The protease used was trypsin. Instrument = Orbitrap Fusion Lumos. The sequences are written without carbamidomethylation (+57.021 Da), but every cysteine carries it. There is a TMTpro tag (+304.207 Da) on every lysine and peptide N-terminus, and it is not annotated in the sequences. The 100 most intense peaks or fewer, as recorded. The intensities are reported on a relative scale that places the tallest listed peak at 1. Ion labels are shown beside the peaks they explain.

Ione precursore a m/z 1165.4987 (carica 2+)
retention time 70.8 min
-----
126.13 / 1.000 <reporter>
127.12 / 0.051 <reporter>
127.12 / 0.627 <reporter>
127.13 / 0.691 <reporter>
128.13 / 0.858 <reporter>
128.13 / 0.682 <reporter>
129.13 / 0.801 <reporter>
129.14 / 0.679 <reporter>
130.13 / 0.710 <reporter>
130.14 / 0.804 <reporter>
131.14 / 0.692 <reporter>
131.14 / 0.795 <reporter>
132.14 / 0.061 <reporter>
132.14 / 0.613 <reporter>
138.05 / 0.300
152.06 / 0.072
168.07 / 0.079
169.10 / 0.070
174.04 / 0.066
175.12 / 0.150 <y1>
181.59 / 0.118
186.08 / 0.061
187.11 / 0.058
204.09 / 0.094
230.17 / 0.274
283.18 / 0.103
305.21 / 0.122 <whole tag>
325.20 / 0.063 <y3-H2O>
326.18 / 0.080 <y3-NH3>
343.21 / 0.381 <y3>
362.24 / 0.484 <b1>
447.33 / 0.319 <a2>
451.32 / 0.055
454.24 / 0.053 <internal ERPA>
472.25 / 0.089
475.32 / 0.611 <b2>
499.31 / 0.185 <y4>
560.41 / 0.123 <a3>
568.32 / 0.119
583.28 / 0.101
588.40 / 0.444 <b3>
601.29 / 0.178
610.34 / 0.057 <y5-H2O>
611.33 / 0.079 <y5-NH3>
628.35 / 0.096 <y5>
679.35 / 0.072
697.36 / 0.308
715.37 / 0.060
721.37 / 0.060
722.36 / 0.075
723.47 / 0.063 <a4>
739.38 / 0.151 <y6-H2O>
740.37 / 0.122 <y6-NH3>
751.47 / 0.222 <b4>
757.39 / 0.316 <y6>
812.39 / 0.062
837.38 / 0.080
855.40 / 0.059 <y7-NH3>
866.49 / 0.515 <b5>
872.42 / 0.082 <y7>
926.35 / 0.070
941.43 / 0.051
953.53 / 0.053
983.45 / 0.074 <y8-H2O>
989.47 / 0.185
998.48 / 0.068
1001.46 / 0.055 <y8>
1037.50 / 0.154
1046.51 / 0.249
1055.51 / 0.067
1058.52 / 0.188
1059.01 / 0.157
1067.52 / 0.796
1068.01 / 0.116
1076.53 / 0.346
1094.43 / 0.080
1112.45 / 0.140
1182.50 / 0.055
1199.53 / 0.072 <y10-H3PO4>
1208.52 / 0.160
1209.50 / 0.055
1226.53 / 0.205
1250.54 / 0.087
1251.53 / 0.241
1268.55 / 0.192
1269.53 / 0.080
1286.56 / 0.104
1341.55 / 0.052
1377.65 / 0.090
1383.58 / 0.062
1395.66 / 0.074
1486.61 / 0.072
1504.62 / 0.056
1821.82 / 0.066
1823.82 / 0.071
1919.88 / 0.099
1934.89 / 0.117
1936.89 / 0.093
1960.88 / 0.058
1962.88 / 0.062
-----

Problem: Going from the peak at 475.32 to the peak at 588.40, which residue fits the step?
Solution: A residue mass of 113.08, that of leucine or isoleucine (L/I), matches the observed gap of 113.08.

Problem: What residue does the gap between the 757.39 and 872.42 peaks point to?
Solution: Observed difference: 115.03. Matching residue: aspartate (D). Residue mass: 115.03.

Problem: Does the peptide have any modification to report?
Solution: Yes. On the peptide: phosphorylation on S6 and phosphorylation on S7.

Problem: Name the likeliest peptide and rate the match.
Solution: {"GLLYDS[Phospho]S[Phospho]EEDEERPAR": "very strong, 99%"}

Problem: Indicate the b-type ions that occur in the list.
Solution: b1, b2, b3, b4 and b5.